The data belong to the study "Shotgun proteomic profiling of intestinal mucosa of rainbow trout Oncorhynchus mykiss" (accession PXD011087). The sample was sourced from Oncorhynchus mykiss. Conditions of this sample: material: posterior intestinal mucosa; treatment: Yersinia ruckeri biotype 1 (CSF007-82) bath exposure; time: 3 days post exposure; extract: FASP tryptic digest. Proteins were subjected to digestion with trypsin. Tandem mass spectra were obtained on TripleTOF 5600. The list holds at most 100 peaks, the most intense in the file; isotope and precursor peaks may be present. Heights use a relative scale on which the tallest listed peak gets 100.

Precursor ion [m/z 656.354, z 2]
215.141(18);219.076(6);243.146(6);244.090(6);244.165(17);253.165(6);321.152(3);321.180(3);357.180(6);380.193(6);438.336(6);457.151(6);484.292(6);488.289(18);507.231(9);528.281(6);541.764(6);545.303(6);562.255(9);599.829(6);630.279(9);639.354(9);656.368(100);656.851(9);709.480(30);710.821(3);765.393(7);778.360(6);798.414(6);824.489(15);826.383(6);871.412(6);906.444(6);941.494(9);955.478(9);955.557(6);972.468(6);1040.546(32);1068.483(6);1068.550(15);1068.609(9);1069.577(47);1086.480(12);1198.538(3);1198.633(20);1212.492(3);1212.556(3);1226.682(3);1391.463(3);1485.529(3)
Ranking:
1. IENMDLRPVPK	99%
PTMs: none; Bond coverage: 6 of 10; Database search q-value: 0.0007; Precursor neutral mass: 1310.693 Da
Annotated peaks: 244.165 y2 | 709.480 y6 | 824.489 y7 | 955.557 y8 | 1069.577 y9 | 1198.633 y10 | 599.829 y10^2+ | 357.180 b3 | 1068.550 b9 | 215.141 a2